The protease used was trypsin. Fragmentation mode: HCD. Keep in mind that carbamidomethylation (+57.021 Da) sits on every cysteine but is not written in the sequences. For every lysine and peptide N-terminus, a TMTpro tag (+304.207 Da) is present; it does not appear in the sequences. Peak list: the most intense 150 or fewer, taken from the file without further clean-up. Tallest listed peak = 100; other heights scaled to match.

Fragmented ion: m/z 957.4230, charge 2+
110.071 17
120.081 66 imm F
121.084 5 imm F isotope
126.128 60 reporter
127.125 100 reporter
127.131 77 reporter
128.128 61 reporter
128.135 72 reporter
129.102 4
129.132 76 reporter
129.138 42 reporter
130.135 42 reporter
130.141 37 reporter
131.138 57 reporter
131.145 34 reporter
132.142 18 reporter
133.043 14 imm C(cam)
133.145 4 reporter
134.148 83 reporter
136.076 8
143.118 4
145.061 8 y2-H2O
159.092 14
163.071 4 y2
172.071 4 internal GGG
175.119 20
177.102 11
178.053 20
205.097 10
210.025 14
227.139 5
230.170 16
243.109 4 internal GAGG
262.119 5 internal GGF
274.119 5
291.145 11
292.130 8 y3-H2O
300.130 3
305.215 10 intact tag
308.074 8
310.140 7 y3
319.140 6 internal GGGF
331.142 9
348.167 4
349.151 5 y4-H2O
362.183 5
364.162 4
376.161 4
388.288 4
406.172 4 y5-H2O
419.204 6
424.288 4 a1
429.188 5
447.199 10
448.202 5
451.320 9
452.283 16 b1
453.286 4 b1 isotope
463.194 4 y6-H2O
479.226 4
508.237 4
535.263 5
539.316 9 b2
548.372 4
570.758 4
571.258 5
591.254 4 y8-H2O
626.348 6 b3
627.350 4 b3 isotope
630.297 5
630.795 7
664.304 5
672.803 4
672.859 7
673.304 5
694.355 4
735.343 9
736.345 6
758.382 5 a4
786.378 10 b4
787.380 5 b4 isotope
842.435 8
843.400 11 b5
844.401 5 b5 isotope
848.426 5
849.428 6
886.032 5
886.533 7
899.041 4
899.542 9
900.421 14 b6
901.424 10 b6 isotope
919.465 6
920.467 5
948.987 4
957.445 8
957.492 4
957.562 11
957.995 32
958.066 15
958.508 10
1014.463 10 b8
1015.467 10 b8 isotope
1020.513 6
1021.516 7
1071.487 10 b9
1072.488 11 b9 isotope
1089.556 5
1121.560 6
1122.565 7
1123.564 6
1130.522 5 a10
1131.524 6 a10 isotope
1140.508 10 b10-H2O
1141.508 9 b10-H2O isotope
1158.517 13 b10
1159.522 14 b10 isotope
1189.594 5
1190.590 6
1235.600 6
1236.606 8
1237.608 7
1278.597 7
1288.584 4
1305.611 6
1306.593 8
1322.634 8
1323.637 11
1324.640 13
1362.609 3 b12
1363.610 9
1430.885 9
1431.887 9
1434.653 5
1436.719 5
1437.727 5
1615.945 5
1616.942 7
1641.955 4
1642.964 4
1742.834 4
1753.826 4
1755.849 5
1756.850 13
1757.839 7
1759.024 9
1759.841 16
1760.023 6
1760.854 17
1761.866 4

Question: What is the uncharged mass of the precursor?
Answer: 1912.831 Da, calculated as (m/z − 1.00728) × 2.

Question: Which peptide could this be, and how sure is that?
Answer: FSSCGGGGGSFGAGGGFGS (almost certain)

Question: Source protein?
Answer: Keratin, type II cytoskeletal 1 (KRT1, P04264, Homo sapiens), residues 46 to 64.

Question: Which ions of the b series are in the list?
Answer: b1, b2, b3, b4, b5, b6, b8, b9, b10 and b12.

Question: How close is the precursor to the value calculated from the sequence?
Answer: The computed m/z is 957.4240; the error is therefore -1.1 ppm.

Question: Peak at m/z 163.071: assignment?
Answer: Ion: y2. m/z: 163.071. Corresponds to the last 2 residues (GS), charge 1+.